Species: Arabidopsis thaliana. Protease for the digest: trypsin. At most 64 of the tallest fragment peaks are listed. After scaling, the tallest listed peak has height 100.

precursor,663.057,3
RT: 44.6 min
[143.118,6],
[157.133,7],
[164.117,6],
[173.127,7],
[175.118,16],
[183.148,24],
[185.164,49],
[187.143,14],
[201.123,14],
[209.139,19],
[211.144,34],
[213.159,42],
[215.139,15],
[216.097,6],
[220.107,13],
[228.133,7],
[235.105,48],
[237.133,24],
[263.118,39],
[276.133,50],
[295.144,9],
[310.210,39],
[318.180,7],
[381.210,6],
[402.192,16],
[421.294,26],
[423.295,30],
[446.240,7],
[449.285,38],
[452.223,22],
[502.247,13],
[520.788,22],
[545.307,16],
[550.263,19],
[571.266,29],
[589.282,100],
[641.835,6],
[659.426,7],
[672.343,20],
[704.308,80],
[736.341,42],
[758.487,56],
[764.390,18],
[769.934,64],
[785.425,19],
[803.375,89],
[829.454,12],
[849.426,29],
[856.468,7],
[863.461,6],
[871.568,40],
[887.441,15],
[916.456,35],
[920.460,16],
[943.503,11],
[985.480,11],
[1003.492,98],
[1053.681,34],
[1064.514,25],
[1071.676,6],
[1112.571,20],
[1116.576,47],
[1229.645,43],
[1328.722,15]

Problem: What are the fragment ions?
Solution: int(LS-CO) at 173.127; y1 at 175.118; int(PL-CO) at 183.148; a2 at 185.164; int(LS) at 201.123; int(VH-CO) at 209.139; int(PL) at 211.144; b2 at 213.159; int(VH) at 237.133; y4^2+ at 295.144; int(PLV) at 310.210; y6^2+ at 402.192; int(PLVL) at 423.295; b4 at 449.285; y3 at 452.223; y8^2+ at 502.247; y4 at 589.282; b6 at 659.426; y5 at 704.308; b7 at 758.487; y13^2+ at 769.934; y6 at 803.375; y14-H2O^2+ at 829.454; b8 at 871.568; y7 at 916.456; y8-H2O at 985.480; y8 at 1003.492; b10-H2O at 1053.681; b10 at 1071.676; y9 at 1116.576; y10 at 1229.645; y11 at 1328.722

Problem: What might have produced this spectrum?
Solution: VIVHPLVLLSIVDHYNR, probability 0.99